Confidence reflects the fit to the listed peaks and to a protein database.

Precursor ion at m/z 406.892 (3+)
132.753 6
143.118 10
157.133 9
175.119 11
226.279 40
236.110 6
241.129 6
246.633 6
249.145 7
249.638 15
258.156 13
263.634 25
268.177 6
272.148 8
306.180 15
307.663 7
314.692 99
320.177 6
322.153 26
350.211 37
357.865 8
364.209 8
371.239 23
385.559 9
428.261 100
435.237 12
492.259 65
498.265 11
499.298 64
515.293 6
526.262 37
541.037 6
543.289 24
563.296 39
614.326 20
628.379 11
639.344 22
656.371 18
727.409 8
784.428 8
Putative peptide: KREELAGLM(ox)R, probability 0.99
Calculated monoisotopic mass: 1217.6550 Da
Bond coverage: 6 of 9
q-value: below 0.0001
Protein: 60S ribosomal protein L36 (CHLRE_12g484050v5, A8JHU2)
Residues: 85-94
Protein's organism: Chlamydomonas reinhardtii
Order not fixed by the main ion series: K1-E4
Fragment assignments: 428.261 y4-CH4SO | 492.259 y4 | 499.298 y5-CH4SO | 563.296 y5 | 526.262 b4-NH3 | 322.153 y2 | 263.634 b4-NH3^2 | 543.289 b4 | 371.239 y3-CH4SO | 639.344 b5-NH3 | 656.371 b5 | 258.156 y2-CH4SO | 435.237 y3 | 628.379 a5 | 175.119 y1 | 385.559 precursor-CH4SO^3 | 272.148 b4^2 | 364.209 b6^2 | 784.428 b7 | 727.409 b6 | 515.293 a4 | 268.177 b2-NH3 | 320.177 b5-NH3^2 | 246.633 y4^2

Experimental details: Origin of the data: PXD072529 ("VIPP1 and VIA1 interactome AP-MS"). Species listed for the study: Synechocystis sp. PCC 6803 and Chlamydomonas reinhardtii. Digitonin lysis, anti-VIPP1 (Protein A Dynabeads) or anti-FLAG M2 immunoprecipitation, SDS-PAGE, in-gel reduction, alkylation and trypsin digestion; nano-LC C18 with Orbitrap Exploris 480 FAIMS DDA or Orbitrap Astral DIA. Recorded for this sample: extract: co-immunoprecipitation eluate, in-gel trypsin digest. enzyme=trypsin. Spectra were acquired by HCD fragmentation.